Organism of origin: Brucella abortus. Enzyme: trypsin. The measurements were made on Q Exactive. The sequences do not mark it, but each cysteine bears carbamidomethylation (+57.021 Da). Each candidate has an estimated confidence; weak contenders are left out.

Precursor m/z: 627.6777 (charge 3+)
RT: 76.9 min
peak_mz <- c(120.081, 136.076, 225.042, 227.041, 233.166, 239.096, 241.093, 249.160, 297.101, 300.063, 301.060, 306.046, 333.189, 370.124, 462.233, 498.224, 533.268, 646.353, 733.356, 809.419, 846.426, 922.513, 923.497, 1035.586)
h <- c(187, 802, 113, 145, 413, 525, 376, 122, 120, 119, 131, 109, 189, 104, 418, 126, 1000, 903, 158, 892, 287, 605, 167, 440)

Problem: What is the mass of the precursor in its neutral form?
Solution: Using (m/z − 1.00728) × 3, the mass is 1880.011 Da.

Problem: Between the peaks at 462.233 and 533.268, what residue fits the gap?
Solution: The observed gap, 71.035, agrees with the residue mass of alanine (A), 71.037.

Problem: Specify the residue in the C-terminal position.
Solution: Arginine, symbol R.

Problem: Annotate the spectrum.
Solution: 333.189 is y(3); 462.233 is y(4); 533.268 is y(5); 646.353 is y(6); 809.419 is y(7); 1035.586 is y(9); 733.356 is b(7); 233.166 is a(2); 120.081 is imm(F); 136.076 is imm(Y)

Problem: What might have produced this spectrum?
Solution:
  FLAESNAILLYLAEGTR, probability 0.99